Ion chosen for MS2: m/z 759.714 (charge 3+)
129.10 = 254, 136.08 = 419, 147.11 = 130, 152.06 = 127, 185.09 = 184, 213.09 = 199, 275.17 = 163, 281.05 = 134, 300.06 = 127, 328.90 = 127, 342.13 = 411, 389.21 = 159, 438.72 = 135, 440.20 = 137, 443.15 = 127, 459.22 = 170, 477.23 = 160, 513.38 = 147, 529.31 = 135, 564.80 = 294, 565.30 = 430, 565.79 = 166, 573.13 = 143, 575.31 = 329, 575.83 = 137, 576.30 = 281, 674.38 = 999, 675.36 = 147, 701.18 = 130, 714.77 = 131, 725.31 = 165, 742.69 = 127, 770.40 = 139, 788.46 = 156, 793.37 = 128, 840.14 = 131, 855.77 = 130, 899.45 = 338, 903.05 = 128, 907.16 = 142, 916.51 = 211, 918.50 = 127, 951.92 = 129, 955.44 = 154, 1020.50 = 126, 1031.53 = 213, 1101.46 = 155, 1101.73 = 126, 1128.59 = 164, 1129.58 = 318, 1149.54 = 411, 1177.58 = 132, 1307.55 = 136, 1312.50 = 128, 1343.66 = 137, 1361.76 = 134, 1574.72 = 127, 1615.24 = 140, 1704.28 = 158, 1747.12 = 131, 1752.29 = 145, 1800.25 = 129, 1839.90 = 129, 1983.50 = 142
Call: LKEDNGLEYSPDEIVVSNGAK
Match probability: 99%
Not ruled out: none
Formula: C98H157N25O37; Calculated monoisotopic mass: 2276.1172 Da; Share of listed intensity explained: 41%; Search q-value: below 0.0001; Source protein: Aminotransferase class I/classII large domain-containing protein (CHLRE_02g147302v5, A0A2K3E3U1); Position in protein: 94-114; Taxon: Chlamydomonas reinhardtii; Observed mass: 2276.120 Da; Order taken from the database: L1-L7, Y9-S10, E13-I14, V16-S17, G19-A20
Peak identities:
147.11 → y1+
275.17 → y3+
389.21 → y4+
575.31 → y6+
674.38 → y7+
916.51 → y9+
1031.53 → y10+
1128.59 → y11+
564.80 → y11++
770.40 → b7+
899.45 → b8+
1149.54 → b10+
129.10 → y1-H2O+
459.22 → y5-NH3+
793.37 → b14-H2O++
342.13 → int PDE
136.08 → Y immonium

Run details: The specimen is from Chlamydomonas reinhardtii. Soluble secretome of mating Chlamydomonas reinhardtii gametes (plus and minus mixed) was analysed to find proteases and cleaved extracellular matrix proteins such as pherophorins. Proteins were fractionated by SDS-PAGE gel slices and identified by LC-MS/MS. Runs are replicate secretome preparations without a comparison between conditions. Recorded for this sample: material: soluble secretome of mating gametes; extract: SDS-PAGE gel slice, tryptic digest. Digestion of the proteins employed trypsin. The data come from Orbitrap Fusion.